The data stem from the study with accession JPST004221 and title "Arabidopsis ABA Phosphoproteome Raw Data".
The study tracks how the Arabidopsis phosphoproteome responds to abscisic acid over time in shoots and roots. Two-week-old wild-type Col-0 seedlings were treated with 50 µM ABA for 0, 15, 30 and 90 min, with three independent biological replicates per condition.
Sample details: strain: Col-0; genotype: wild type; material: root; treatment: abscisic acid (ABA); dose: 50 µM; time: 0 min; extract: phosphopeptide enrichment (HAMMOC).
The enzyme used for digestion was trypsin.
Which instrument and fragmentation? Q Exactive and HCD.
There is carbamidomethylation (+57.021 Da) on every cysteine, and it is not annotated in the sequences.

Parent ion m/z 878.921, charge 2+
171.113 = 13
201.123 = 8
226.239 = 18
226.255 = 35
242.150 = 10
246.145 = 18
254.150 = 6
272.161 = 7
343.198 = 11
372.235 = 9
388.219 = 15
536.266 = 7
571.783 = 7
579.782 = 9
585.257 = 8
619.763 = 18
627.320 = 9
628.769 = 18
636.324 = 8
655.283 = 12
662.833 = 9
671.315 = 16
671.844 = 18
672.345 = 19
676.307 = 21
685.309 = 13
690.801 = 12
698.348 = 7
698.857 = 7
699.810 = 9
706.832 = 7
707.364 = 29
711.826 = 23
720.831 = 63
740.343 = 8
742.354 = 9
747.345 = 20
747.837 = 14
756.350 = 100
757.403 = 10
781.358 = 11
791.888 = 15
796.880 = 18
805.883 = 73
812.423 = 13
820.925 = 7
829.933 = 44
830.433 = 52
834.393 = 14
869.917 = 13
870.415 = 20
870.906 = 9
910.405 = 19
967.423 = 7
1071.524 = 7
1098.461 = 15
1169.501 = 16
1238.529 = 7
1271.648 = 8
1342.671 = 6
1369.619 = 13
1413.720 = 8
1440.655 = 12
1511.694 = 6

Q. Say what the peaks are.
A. b14^2 at 756.350; b15^2 at 805.883; b13^2 at 720.831; prec-98^2+i at 830.433; prec-98^2 at 829.933; b14-98^2 at 707.364; b13-18^2 at 711.826; b12-18^2 at 676.307; prec-18^2+i at 870.415; b14-18^2 at 747.345; b7 at 910.405; b13-98^2+i at 672.345; b11-18^2 at 619.763; b15-18^2 at 796.880; y3 at 246.145; b13-98^2 at 671.844; b11^2 at 628.769; b10 at 1169.501; b9 at 1098.461; y5 at 388.219; b16^2 at 834.393; b14-17^2 at 747.837; AV internal at 171.113; b12^2 at 685.309; b7-98 at 812.423; prec-18^2 at 869.917; b12 at 1369.619; b13 at 1440.655; ASIA internal at 343.198; b6 at 781.358; AAV internal at 242.150; b11-98^2 at 579.782; b3 at 372.235; b12-98^2 at 636.324; b14-98 at 1413.720; b12-98 at 1271.648; b10^2 at 585.257; SI internal at 201.123; b10-98^2 at 536.266; b8 at 967.423; b11-18 at 1238.529; ASI internal at 272.161; b10-98 at 1071.524; ASI-18 internal at 254.150; b14 at 1511.694; b13-98 at 1342.671

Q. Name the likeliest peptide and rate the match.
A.
1. RSKS(ph)ELEGMASIAAVGA (95%)
2. RS(ph)KSELEGMASIAAVGA (5%)
Too few site-determining ions to place the modification firmly.

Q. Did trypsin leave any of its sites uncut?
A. The count is 2, after R1 and K3.

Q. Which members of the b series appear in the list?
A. b3, b6, b7, b8, b9, b10, b11, b12, b13, b14, b15 and b16.

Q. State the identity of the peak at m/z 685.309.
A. m/z 685.309 represents b12^2, namely the first 12 residues (RSKSELEGMASI), charge 2+.

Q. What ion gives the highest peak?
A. The peak at m/z 756.350 is assigned to b14^2, which represents the first 14 residues (RSKSELEGMASIAA), charge 2+.